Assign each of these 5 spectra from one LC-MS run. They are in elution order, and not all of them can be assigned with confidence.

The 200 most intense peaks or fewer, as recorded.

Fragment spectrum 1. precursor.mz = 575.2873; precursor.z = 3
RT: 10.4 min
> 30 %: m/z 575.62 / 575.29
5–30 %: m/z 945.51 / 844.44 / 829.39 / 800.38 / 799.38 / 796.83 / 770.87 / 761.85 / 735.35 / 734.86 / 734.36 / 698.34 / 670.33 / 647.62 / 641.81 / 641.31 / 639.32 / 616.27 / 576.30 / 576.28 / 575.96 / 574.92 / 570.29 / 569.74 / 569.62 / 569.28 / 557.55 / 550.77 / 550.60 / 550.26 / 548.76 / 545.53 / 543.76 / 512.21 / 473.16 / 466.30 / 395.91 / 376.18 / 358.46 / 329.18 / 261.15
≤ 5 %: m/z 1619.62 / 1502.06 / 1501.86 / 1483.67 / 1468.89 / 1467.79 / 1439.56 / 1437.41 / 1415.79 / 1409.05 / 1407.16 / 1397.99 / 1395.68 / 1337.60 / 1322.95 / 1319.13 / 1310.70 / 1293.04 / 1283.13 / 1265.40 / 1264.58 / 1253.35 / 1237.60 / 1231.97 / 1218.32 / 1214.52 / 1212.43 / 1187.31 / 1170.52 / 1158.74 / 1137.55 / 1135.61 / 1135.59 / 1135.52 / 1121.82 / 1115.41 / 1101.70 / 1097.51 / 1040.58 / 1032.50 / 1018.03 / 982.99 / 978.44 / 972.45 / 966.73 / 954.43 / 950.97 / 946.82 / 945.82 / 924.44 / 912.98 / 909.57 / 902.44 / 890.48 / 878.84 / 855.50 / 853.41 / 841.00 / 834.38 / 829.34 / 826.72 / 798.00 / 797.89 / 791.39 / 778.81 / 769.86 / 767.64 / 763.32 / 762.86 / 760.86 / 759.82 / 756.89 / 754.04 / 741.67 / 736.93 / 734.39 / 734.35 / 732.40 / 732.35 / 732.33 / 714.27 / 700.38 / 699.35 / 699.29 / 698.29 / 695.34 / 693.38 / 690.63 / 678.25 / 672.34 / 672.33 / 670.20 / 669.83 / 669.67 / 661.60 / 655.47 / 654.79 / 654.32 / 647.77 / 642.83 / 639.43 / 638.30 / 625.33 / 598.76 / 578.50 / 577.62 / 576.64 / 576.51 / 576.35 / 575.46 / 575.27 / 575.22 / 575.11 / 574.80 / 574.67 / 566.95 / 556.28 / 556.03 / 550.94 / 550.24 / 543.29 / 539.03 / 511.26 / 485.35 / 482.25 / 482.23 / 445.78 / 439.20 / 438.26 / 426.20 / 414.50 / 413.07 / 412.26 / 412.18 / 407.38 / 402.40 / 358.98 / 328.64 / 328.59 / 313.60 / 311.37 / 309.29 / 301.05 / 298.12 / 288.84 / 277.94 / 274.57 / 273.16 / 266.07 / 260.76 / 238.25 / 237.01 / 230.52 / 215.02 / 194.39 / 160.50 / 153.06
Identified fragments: nothing assigned
Candidate peptides: unassigned
Observed mass: 1722.840 Da

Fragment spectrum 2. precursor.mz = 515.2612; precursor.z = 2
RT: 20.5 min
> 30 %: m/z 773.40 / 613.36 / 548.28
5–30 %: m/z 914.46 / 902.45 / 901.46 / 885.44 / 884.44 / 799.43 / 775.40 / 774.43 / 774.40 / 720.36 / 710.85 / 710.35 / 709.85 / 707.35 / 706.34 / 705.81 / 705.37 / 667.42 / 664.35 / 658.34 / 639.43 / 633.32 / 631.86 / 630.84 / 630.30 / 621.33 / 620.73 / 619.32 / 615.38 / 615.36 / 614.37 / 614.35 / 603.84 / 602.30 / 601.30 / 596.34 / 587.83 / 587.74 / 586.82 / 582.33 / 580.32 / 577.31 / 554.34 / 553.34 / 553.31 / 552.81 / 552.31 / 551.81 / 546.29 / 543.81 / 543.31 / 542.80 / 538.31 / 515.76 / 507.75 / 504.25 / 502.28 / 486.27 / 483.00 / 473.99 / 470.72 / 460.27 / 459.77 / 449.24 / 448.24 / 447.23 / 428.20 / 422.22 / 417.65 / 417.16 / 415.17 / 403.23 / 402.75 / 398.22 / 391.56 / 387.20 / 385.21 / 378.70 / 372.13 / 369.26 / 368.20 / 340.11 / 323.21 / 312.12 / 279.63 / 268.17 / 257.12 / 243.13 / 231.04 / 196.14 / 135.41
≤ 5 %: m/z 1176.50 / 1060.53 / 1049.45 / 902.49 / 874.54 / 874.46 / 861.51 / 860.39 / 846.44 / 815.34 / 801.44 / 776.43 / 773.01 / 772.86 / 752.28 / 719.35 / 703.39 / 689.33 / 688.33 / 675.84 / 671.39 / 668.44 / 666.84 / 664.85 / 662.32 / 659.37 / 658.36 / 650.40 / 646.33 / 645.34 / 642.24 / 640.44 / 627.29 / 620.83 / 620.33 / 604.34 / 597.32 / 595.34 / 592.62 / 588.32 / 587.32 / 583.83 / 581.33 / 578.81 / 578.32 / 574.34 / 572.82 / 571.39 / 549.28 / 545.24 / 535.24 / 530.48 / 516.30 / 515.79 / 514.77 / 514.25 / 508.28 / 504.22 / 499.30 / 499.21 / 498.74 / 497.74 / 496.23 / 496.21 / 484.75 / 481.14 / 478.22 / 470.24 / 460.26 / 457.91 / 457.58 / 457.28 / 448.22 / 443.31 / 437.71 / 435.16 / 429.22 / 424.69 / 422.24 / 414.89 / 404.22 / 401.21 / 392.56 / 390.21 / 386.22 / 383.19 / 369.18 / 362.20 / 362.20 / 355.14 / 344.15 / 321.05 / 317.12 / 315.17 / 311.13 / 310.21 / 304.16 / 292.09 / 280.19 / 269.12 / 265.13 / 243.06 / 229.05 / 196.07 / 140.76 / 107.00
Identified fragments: 304.16: y2; 403.23: y3; 613.36: y5; 773.40: y6; 387.20: y6 2+; 901.46: y7; 257.12: b2; 417.16: b3; 627.29: b5; 596.34: y5-NH3; 884.44: y7-NH3; 310.21: PIV internal; 470.24: C[Carbamidomethyl]PIV internal; 614.37: y5 M+1; 615.38: y5 M+2; 774.40: y6 M+1; 885.44: y7-NH3 M+1
Candidate peptides:
#1 [Carbamidomethyl]-AQC[Carbamidomethyl]PIVER, 85%
#2 other, 15%
Chemical formula: C42H72N14O14S
Mass error: +0.5 ppm
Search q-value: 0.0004
Observed mass: 1028.508 Da

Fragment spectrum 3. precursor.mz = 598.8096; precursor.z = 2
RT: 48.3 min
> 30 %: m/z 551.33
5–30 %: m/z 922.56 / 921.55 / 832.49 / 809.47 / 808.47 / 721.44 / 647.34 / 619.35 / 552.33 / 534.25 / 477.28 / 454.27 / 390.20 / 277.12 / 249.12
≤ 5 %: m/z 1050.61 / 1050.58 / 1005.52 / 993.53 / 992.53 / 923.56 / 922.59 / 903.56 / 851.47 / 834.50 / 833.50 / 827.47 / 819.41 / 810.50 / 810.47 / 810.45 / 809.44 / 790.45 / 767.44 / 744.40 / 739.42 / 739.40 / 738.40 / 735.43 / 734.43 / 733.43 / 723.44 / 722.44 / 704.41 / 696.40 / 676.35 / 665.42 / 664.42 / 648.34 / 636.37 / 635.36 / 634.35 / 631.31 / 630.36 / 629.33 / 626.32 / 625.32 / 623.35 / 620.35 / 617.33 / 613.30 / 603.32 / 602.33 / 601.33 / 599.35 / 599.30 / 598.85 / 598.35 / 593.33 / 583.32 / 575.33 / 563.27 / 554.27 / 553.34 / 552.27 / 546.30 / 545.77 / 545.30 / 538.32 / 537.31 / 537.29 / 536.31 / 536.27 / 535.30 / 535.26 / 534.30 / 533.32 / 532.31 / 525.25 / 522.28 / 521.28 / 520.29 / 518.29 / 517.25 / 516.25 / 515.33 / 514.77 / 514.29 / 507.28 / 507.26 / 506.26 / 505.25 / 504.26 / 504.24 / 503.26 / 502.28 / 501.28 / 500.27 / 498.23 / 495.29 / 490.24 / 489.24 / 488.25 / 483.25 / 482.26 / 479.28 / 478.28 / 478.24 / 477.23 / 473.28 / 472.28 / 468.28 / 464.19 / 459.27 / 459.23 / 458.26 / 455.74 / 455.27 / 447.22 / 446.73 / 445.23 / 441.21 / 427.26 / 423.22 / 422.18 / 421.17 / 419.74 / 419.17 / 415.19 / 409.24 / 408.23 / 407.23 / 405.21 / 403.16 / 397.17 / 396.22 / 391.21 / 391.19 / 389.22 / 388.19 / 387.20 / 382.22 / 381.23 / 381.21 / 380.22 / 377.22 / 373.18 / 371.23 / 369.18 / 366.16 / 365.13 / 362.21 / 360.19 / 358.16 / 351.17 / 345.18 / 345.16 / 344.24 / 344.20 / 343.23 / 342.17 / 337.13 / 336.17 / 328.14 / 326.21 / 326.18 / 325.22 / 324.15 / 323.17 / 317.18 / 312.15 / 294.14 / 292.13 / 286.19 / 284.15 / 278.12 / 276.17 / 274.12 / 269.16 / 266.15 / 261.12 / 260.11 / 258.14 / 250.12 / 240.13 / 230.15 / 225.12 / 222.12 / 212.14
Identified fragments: nothing assigned
Candidate peptides: unknown
Observed mass: 1195.605 Da

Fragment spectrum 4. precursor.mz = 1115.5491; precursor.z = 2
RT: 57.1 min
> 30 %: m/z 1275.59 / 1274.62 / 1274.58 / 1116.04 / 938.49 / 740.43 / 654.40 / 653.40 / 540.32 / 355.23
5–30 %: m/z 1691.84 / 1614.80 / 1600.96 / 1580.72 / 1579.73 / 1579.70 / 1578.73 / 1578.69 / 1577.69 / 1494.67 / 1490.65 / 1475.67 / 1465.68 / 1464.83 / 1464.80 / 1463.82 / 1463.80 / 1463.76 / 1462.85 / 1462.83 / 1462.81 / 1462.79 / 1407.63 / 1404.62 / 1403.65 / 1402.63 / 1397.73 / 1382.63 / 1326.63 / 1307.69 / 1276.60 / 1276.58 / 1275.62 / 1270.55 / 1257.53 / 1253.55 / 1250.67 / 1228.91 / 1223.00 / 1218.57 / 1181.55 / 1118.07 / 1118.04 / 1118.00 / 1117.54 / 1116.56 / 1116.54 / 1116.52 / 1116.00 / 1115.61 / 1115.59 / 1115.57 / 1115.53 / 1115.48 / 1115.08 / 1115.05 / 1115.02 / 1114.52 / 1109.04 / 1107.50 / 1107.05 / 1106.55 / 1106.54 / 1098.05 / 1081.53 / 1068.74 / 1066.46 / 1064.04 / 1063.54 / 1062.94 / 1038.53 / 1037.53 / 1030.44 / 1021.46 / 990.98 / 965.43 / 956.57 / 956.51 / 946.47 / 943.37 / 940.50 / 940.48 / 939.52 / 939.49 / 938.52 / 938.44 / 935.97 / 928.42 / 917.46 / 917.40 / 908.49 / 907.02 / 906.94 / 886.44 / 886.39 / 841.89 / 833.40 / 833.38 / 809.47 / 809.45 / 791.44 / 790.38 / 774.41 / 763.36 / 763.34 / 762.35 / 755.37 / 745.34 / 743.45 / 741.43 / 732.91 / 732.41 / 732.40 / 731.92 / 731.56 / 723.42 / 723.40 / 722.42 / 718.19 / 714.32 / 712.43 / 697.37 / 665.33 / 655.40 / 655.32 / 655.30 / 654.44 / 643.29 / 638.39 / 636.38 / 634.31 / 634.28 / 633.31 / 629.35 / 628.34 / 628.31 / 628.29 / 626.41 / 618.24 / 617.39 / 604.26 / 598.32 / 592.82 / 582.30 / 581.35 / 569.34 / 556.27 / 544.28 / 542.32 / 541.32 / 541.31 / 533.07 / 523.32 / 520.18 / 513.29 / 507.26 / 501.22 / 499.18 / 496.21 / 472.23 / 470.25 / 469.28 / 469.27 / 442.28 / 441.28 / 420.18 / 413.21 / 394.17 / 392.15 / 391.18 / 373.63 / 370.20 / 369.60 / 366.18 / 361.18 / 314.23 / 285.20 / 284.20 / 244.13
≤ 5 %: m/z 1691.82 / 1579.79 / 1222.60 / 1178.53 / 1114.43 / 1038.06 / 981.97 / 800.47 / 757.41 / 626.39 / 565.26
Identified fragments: 391.18: y3; 633.31: y5; 762.35: y6; 833.38: y7; 946.47: y8; 1274.58: y11; 1403.65: y12; 1490.65: y13; 1577.69: y14; 938.44: y17 2+; 284.20: b2; 355.23: b3; 469.28: b4; 540.32: b5; 653.40: b6; 740.43: b7; 956.51: b9; 1397.73: b13; 244.13: y2-H2O; 745.34: y6-NH3; 965.43: y18-NH3 2+; 636.38: b6-NH3; 722.42: b7-H2O; 723.40: b7-NH3; 809.45: b8-H2O; 938.49: b9-H2O; 1579.79: b15-H2O; 441.28: a4; 1106.54: parent-H2O 2+; 501.22: EIEE internal; 541.32: b5 M+1; 542.32: b5 M+2; 634.31: y5 M+1; 723.42: b7-H2O M+1; 741.43: b7 M+1; 763.36: y6 M+1; 939.49: b9-H2O M+1; 1275.59: y11 M+1; 1276.60: y11 M+2; 1578.69: y14 M+1
Candidate peptides:
#1 [Carbamidomethyl]-IIANALSSEPAC[Carbamidomethyl]LAEIEEDK, 70%
#2 other, 30%
Observed mass: 2229.084 Da

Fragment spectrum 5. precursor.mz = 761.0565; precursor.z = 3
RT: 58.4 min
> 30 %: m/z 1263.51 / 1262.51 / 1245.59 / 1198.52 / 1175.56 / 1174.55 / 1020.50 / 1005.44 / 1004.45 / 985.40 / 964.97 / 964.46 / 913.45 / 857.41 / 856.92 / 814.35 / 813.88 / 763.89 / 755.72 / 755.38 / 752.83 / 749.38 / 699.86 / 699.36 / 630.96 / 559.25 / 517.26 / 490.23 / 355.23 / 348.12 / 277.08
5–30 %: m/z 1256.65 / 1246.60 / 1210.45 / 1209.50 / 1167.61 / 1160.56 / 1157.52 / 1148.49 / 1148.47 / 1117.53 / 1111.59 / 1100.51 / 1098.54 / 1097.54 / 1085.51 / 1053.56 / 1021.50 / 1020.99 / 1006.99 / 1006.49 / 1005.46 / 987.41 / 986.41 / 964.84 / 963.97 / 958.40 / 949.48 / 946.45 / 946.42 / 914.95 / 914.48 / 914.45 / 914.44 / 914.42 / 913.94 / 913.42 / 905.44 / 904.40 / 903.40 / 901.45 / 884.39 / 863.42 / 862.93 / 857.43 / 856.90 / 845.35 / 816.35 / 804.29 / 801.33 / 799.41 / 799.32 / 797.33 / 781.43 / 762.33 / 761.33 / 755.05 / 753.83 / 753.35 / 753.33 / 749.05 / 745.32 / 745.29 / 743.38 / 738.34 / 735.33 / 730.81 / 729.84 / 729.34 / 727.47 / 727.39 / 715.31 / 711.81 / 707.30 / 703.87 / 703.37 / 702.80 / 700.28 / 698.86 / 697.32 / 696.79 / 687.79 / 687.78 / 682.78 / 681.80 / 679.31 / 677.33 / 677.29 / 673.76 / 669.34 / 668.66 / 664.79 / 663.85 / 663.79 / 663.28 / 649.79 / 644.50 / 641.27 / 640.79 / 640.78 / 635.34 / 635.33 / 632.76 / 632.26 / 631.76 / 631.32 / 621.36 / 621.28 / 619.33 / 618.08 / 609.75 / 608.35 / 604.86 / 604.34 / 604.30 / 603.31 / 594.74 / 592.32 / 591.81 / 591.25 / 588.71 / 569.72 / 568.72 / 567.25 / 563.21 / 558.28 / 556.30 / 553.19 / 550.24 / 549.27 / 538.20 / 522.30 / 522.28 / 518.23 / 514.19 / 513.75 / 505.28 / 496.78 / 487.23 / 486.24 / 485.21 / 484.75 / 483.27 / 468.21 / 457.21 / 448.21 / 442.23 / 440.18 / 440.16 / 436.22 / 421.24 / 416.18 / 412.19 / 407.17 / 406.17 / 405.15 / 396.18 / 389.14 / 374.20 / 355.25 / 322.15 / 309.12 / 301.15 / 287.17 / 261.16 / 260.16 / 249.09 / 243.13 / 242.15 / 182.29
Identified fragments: 517.26: y5; 677.29: y6; 814.35: y7; 913.42: y8; 457.21: y8 2+; 513.75: y9 2+; 1097.54: y10; 549.27: y10 2+; 862.93: y16 2+; 913.45: y17 2+; 963.97: y18 2+; 1020.50: y19 2+; 242.15: b2; 355.23: b3; 287.17: y3-H2O; 797.33: y7-NH3; 448.21: y8-H2O 2+; 604.30: y11-H2O 2+; 1167.61: b11-NH3; 755.05: parent-H2O 3+; 755.38: parent-NH3 3+; 755.72: parent-NH3 3+ M+1; 1020.99: y19 2+ M+1; 1021.50: y19 2+ M+2; 1098.54: y10 M+1
Candidate peptides:
#1 QLLTTVDDGIQAIVHC[Carbamidomethyl]PDTGK, 70%
#2 other, 30%
Observed mass: 2280.148 Da

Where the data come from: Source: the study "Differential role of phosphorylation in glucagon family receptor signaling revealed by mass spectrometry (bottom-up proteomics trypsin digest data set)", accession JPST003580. The sample analysed here came from Homo sapiens. Protease for the digest: trypsin.